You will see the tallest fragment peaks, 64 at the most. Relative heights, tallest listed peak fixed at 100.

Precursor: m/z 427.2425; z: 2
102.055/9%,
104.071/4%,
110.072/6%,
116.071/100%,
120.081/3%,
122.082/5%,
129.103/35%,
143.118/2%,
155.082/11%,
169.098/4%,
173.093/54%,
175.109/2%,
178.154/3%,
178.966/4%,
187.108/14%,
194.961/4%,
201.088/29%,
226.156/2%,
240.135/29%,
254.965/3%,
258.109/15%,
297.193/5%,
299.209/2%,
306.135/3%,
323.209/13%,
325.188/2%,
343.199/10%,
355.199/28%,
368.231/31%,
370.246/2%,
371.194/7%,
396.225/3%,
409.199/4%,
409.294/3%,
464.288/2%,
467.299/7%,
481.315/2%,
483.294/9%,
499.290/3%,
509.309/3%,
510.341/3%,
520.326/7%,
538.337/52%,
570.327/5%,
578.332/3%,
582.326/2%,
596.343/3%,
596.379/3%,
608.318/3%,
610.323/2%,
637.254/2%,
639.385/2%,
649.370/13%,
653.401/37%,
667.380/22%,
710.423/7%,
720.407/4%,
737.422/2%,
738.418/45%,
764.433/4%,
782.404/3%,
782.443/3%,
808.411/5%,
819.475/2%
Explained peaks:
- 116.07: y1
- 187.11: y2
- 355.20: y4
- 483.29: y5
- 596.38: y6
- 653.40: y7
- 782.44: y8
- 201.09: b2
- 258.11: b3
- 371.19: b4
- 499.29: b5
- 596.34: b6
- 667.38: b7
- 738.42: b8
- 169.10: y2-H2O
- 240.14: y3-H2O
- 764.43: y8-H2O
- 578.33: b6-H2O
- 649.37: b7-H2O
- 325.19: b7-H2O++
- 720.41: b8-H2O
- 173.09: a2
- 343.20: a4
- 639.39: a7
- 710.42: a8
- 226.16: int. KP
- 297.19: int. KPA
- 299.21: int. GLK
- 368.23: int. KPAA
- 102.06: immonium E
What it could be:
1. AEGLKPAAP (confidence 0.99)
Molecular formula: C38H64N10O12
Precursor error: -0.1 ppm
Intensity explained: 70%
Bond coverage: 8 of 8
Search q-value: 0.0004
Protein match: B-cell lymphoma 6 protein (BCL6, P41182)
Protein positions: 278-286
Taxon: Homo sapiens
Stretches of unproven order: none

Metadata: Taxon: Homo sapiens. Sample details: strain: HCT116; material: colon cancer cells. The peptides were analyzed without enzymatic digestion. Source instrument: Orbitrap Fusion Lumos.